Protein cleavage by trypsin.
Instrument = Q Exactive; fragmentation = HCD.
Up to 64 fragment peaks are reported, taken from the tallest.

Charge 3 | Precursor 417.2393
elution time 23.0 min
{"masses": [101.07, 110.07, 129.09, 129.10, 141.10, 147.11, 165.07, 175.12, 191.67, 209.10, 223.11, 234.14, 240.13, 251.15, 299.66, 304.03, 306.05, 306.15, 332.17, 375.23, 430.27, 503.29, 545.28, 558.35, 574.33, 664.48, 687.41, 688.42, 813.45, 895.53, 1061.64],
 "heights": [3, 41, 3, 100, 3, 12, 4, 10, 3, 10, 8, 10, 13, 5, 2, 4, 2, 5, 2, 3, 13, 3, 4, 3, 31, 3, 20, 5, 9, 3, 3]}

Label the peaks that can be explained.
imm(Q) (101.07); imm(H) (110.07); y1 (175.12); b2-H2O (240.13); internal PAH (306.15); y3 (375.23); y4 (503.29); b5-H2O (545.28); y5 (574.33); y6 (687.41)

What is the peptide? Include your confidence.
1) EKPAHLAQSIR (99%)

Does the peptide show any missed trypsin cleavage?
No.

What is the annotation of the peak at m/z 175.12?
m/z 175.12 is labelled y1, which refers to the last residue (R), charge 1+.

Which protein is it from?
Putative glucose-6-phosphate 1-epimerase (yeaD, P39173), residues 280 to 290.

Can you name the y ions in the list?
y1, y3, y4, y5 and y6.